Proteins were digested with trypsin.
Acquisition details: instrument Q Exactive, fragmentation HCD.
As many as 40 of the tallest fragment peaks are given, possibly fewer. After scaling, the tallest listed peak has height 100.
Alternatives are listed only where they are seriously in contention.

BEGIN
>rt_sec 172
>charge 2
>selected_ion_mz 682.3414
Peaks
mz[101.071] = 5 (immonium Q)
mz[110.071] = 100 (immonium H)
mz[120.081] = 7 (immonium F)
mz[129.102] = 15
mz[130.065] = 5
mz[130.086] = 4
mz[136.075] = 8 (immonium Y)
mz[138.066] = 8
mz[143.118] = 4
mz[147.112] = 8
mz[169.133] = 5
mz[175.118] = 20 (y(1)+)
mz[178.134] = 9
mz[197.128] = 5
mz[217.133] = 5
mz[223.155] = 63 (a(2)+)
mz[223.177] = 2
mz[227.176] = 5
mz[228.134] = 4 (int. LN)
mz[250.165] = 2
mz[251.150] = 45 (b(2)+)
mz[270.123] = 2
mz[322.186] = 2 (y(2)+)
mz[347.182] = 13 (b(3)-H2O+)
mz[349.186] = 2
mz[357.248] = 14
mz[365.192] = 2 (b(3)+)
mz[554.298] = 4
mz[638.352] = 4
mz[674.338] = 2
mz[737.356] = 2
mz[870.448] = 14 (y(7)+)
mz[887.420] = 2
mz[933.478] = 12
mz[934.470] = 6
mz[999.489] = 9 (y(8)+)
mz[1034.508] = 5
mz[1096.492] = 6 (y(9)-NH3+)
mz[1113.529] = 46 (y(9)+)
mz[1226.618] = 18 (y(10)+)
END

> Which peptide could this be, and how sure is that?
HLNEGSQYLFR
Conf.: secure